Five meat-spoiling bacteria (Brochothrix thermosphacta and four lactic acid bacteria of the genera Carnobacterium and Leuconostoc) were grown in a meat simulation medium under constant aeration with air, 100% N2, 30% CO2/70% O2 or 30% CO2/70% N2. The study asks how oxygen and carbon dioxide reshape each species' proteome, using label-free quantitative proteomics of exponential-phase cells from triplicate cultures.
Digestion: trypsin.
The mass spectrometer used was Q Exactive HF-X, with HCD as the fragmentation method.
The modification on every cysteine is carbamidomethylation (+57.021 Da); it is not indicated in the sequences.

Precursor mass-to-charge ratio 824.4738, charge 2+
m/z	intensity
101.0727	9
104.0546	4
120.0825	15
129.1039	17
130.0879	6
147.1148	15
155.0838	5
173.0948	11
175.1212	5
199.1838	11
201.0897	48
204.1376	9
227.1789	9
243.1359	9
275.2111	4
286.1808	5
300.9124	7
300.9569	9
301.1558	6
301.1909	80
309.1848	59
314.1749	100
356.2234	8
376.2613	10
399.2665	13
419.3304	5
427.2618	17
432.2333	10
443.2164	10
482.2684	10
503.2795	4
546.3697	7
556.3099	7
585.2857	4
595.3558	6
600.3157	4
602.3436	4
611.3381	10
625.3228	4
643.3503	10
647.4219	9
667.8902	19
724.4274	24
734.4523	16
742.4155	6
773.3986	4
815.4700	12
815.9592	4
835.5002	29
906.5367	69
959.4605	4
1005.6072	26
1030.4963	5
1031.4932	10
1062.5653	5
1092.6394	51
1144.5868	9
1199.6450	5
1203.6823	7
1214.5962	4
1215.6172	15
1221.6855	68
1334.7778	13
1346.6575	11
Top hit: AELIESVATSTGLTKK
ID confidence: 99%
Elemental formula: C71H126N18O26 | Error: +14.5 ppm | Cleavages seen: 13 of 15 | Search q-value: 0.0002 | Observed mass: 1646.933 Da | Residues the ladder does not order: A1-E2, G12-L13
What each peak is:
129.1039 y1-18
130.0879 y1-17
147.1148 y1
173.0948 a2
199.1838 int LI-28
201.0897 b2
227.1789 int LI
243.1359 int EL
275.2111 y2
286.1808 a3
314.1749 b3
356.2234 int ELI
376.2613 y3
399.2665 a4
427.2618 b4
546.3697 y5
556.3099 b5
602.3436 y12-18^2
625.3228 b6-18
647.4219 y6
667.8902 y13^2
724.4274 y14^2
734.4523 y7
742.4155 b15-18^2
815.4700 precursor-18^2
815.9592 precursor-17^2
835.5002 y8
906.5367 y9
1005.6072 y10
1092.6394 y11
1203.6823 y12-18
1221.6855 y12
1334.7778 y13